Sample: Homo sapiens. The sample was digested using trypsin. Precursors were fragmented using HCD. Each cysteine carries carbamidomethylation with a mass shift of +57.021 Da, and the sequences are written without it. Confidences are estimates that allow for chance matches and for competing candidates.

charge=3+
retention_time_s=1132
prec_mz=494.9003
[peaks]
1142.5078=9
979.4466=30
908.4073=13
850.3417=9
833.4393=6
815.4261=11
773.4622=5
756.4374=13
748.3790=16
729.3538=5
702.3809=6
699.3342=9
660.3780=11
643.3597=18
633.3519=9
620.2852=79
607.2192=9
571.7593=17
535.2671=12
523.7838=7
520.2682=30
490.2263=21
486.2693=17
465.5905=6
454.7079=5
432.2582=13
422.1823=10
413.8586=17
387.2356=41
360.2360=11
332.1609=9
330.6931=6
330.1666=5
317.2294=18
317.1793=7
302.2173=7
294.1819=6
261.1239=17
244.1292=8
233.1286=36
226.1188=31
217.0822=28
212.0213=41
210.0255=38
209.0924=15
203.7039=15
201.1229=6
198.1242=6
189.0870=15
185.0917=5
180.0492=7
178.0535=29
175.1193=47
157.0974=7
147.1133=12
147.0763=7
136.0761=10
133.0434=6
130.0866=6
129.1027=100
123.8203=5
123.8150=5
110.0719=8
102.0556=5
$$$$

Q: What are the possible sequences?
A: DKPYACDICGKR
Probability correct: 0.99
Not ruled out: none

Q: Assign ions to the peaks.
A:
  133.04 imm. C(cam)
  136.08 imm. Y
  175.12 y1
  226.12 b2-H2O
  244.13 b2
  317.18 y5++
  332.16 internal PYA
  360.24 y3
  413.86 y10+++
  454.71 y7++
  490.23 y8++
  520.27 y4
  571.76 y9++
  607.22 internal PYACD
  620.29 y10++
  633.35 y5
  748.38 y6
  850.34 b7
  908.41 y7
  979.45 y8
  1142.51 y9
Probably mixed in: SEISELRR (2+, m/z 495.27): b2 217.08, b3 330.17, y5 660.38, y6 773.46, b7 815.43